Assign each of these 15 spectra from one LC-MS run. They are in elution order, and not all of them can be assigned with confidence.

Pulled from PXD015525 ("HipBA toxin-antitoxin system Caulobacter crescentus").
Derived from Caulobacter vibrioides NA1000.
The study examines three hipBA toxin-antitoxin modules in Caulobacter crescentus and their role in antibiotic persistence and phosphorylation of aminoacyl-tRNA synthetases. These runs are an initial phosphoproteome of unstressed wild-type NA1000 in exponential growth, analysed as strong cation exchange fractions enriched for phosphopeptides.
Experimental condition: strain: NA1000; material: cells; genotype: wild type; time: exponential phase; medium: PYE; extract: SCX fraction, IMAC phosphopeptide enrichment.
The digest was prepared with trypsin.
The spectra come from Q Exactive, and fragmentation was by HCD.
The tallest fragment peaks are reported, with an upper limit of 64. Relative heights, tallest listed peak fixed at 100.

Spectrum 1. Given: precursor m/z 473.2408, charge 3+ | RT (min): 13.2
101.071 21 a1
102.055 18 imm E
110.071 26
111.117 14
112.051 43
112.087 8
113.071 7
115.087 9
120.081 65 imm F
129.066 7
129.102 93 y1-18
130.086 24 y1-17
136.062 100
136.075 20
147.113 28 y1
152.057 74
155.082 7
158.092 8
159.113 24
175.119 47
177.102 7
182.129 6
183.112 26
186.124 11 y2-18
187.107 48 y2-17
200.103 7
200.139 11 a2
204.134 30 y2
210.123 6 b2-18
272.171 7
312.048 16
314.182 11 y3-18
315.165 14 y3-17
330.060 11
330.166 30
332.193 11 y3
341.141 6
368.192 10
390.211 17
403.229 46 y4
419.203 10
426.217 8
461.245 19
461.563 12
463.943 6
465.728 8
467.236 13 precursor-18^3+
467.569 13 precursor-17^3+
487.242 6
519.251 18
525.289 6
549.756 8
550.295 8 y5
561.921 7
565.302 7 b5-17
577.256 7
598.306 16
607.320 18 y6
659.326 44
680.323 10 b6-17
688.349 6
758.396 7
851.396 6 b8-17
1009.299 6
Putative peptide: QVKPEDNGFAQGK
Probability correct: 0.99

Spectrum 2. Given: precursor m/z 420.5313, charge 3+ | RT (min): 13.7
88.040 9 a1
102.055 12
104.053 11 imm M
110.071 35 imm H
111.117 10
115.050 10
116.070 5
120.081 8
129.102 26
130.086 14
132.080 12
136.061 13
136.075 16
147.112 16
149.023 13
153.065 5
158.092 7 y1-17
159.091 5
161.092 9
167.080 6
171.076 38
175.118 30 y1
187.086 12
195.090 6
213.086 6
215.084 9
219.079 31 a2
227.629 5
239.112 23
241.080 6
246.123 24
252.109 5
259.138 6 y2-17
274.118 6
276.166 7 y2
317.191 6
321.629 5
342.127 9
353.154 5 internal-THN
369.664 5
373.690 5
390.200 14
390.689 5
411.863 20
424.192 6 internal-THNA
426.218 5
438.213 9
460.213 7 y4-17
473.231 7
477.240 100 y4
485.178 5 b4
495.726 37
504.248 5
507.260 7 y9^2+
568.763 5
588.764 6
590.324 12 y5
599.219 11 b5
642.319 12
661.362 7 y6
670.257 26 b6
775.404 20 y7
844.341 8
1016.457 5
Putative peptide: DMTHNAISNTR
Probability correct: 0.99

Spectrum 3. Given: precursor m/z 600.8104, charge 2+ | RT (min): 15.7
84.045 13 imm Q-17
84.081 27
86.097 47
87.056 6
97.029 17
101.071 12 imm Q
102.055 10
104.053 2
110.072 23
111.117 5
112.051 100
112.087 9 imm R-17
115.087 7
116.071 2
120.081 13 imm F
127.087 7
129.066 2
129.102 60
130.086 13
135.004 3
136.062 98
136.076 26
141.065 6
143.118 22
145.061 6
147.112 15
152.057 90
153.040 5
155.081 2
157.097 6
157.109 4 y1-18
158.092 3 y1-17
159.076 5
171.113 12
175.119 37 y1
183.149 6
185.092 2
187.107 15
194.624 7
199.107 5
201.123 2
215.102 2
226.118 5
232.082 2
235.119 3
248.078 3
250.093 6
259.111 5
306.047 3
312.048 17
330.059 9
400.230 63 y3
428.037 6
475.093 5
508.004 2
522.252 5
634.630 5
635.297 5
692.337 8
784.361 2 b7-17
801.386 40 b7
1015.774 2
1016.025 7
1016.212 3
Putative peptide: RDFVPADPQR
Probability correct: 0.60

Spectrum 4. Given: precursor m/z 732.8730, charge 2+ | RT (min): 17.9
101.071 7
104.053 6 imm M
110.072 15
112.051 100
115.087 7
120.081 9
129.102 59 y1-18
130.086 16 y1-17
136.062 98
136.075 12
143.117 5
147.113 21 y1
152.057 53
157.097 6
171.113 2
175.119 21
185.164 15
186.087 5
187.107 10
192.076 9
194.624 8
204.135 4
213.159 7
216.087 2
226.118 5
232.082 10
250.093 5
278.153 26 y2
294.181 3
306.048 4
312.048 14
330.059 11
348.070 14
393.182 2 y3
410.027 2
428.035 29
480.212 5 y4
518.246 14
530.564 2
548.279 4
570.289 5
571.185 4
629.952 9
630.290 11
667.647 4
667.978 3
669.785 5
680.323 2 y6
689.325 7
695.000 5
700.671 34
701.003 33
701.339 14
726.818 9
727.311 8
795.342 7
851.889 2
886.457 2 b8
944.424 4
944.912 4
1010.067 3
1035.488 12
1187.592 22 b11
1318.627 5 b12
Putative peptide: LREELSGTVSDMK
Probability correct: 0.90

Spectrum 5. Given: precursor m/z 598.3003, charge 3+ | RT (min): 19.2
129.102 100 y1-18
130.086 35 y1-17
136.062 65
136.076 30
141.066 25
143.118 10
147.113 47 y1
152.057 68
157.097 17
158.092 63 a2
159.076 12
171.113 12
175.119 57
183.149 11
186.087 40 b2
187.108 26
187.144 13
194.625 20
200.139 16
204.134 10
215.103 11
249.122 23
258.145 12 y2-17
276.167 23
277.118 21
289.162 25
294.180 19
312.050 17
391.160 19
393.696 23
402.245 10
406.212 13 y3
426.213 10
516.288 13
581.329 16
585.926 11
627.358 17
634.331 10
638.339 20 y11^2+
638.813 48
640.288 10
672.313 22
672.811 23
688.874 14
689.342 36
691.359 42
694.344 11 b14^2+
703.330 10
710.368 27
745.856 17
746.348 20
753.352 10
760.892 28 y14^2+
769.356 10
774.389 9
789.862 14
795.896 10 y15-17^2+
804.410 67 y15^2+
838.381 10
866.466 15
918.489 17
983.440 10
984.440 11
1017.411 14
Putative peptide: NASGSTGTAELRLEMQK
Probability correct: 0.90

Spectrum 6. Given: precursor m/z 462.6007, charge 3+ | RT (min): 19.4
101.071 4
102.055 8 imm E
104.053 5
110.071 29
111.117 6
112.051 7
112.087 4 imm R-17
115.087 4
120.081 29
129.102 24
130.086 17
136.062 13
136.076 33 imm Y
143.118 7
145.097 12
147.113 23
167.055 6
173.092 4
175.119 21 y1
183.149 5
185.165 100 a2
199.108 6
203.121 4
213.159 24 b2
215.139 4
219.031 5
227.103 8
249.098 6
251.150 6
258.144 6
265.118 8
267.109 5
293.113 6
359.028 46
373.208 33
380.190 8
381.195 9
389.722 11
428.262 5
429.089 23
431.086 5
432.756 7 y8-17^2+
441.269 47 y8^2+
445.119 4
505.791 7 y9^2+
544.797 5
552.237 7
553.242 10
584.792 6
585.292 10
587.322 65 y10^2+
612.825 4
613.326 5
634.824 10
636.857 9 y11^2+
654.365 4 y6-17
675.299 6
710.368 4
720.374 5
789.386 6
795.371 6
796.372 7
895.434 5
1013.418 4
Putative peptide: LVYEPLTARPAR
Probability correct: 0.90

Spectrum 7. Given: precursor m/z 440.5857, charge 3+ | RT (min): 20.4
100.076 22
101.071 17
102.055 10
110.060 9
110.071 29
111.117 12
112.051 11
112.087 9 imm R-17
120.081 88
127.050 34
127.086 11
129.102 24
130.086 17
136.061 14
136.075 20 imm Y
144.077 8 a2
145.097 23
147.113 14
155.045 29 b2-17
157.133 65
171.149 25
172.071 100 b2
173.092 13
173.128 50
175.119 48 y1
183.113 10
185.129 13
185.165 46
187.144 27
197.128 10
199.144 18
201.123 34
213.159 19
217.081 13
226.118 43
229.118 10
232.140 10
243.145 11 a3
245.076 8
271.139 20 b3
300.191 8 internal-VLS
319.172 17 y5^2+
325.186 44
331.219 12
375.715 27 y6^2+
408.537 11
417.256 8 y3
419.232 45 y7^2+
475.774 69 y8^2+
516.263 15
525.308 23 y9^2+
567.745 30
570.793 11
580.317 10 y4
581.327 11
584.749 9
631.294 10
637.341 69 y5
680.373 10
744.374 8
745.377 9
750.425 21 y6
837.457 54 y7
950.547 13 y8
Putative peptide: GNVVLSLGYNKR
Probability correct: 0.99

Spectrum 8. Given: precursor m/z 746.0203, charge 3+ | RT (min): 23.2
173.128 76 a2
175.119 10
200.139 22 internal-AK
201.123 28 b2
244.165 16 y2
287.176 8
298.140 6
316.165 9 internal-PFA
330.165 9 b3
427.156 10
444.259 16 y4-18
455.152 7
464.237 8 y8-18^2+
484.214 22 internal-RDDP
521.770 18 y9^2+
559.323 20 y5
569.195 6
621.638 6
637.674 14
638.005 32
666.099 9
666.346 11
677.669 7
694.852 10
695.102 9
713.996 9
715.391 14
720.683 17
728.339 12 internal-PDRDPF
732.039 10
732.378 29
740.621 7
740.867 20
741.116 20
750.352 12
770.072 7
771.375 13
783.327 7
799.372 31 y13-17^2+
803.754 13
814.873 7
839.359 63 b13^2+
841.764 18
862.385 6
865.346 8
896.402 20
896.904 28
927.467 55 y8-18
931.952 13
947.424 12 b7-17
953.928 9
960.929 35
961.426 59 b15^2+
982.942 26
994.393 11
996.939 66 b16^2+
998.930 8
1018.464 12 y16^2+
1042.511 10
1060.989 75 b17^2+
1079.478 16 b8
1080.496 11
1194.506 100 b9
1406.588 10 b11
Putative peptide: SLEYEWRDDPDRDPFAKP
Probability correct: 0.90

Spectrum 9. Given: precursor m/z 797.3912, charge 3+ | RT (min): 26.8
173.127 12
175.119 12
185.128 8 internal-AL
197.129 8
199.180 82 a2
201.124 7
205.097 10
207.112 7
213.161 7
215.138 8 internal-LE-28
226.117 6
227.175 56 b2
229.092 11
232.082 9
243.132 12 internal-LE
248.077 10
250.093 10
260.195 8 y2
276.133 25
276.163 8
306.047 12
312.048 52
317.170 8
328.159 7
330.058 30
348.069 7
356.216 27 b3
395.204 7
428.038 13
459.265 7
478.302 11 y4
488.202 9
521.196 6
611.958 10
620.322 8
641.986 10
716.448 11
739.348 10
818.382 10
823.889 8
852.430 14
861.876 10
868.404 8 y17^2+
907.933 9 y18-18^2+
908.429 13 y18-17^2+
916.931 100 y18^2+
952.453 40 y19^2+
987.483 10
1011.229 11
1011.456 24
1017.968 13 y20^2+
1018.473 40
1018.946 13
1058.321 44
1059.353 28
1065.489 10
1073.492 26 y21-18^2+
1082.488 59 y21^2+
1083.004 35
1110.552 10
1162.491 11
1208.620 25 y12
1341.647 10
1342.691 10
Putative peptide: LLEMAPTSSDHGDTSGEALFALK
Probability correct: 0.90

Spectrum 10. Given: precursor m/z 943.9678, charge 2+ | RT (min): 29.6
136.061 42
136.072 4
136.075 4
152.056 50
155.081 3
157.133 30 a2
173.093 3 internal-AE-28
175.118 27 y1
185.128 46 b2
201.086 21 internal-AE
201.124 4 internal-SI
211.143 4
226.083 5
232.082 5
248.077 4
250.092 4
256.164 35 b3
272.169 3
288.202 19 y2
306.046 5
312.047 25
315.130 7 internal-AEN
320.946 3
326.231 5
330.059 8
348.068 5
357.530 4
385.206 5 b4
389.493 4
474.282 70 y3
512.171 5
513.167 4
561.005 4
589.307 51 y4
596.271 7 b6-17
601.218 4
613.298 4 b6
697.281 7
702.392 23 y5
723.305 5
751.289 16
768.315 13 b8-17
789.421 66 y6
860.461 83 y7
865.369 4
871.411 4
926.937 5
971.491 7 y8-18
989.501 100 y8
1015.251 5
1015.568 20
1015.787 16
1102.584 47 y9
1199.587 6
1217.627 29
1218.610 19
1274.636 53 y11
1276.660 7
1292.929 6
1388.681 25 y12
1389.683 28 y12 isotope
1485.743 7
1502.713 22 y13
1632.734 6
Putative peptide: ALAENNGDIEASIDWLR
Probability correct: 0.99

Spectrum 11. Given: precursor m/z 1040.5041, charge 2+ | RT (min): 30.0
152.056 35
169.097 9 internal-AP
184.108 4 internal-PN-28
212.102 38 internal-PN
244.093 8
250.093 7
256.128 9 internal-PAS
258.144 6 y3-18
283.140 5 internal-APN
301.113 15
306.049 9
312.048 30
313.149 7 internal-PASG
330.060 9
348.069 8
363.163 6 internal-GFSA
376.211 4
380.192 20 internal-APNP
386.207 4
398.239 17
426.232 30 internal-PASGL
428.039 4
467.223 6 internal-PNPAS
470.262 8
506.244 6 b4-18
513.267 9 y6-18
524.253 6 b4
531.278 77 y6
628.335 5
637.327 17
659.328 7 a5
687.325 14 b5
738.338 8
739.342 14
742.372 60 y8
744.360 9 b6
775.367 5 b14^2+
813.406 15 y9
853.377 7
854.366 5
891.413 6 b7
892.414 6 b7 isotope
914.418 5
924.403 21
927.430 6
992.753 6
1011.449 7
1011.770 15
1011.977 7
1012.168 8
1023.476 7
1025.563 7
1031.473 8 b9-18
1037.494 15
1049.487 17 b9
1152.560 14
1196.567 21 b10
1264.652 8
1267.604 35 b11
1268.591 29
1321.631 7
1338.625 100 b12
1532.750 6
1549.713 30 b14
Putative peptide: WLSHYGFSAFAAPNPASGLS
Probability correct: 0.90
Another precursor seems to contribute: DQGIDGEVLLIADGNGDFTK [z=2] - b2 244.093, b3 301.113, y7 738.338, y9 924.403, y10 1037.494

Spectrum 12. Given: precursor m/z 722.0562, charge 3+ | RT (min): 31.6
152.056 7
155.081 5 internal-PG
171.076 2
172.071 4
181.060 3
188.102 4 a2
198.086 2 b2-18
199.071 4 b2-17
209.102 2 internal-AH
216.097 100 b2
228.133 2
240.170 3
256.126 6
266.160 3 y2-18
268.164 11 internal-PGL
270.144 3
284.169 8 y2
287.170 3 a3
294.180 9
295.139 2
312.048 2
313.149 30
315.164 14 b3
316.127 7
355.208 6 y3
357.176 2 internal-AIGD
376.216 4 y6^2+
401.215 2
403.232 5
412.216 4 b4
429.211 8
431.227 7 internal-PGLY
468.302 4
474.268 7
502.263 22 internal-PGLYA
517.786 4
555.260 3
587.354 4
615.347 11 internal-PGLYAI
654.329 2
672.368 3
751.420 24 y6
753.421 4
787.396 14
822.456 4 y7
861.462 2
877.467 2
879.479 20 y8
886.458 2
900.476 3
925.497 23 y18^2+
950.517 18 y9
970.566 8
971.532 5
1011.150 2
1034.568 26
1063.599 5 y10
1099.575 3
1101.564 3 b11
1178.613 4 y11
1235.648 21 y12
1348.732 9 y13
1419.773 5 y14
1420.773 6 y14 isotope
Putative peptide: TNVPGLYAIGDIAGAPWLAHK
Probability correct: 0.99

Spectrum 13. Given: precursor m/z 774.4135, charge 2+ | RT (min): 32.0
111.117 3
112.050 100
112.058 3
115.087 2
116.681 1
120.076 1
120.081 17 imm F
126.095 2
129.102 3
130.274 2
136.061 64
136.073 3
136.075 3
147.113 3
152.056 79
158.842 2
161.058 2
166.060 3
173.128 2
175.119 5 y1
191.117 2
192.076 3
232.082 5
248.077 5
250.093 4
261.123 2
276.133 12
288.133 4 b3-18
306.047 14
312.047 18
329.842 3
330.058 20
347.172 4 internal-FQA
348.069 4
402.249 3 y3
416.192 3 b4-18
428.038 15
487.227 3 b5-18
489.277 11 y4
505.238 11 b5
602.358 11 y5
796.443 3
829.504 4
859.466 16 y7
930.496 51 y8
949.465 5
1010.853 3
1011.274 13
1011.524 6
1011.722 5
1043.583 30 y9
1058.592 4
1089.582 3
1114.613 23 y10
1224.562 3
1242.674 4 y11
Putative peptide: ASFQAIAQEISNLR
Probability correct: 0.99

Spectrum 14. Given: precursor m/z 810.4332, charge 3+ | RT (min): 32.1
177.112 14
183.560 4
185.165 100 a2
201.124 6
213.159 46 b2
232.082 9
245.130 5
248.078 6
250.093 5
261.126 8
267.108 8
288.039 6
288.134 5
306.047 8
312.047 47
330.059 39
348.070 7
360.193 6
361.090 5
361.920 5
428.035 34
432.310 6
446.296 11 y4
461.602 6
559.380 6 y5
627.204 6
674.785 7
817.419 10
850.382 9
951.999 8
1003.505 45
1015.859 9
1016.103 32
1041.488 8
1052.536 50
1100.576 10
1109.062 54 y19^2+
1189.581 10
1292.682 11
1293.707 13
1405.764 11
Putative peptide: VILSDTEEHIDFLETQLSLVK
Probability correct: 0.60

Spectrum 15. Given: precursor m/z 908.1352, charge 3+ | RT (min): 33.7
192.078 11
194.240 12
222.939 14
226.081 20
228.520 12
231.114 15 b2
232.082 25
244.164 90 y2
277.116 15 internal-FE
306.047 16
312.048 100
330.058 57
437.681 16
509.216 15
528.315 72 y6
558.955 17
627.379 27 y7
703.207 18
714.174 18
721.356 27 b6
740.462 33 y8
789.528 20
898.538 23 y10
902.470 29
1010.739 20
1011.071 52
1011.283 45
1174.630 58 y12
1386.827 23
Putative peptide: VMITFEPGEPGSGFVFESAIVGGAVPK
Probability correct: 0.90